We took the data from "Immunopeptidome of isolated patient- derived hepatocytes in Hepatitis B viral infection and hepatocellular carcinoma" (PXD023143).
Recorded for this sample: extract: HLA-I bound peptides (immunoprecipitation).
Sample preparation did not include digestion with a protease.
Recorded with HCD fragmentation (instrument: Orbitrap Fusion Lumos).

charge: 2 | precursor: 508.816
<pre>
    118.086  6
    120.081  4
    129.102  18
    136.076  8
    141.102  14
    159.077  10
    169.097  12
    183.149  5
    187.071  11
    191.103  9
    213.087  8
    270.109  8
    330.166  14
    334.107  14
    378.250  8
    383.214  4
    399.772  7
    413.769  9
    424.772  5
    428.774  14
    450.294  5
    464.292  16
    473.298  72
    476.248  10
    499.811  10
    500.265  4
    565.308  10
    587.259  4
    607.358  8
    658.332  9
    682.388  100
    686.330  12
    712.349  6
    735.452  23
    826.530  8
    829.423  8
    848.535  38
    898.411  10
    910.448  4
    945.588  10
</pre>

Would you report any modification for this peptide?
The answer is no.

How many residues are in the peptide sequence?
9 residues.

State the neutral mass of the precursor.
1015.617 Da, i.e. (m/z − 1.00728) × 2.

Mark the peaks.
y8^2 473.298; y7 848.535; y6 735.452; b8^2 464.292; a2 141.102; b2 169.097; parent-H2O^2 499.811; y8 945.588; b7^2 413.769; y2 191.103; y5 607.358; b7 826.530; y7^2 424.772; imm. F 120.081

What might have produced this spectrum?
APLKRFLTA (almost certain)
Probable second peptide in the scan: DAM[+15.9949]PRVPDV (2+), giving y1 118.086; b2 187.071; y3 330.166; b3 334.107; b5 587.259; y6 682.388; b6 686.330; y7 829.423; b8 898.411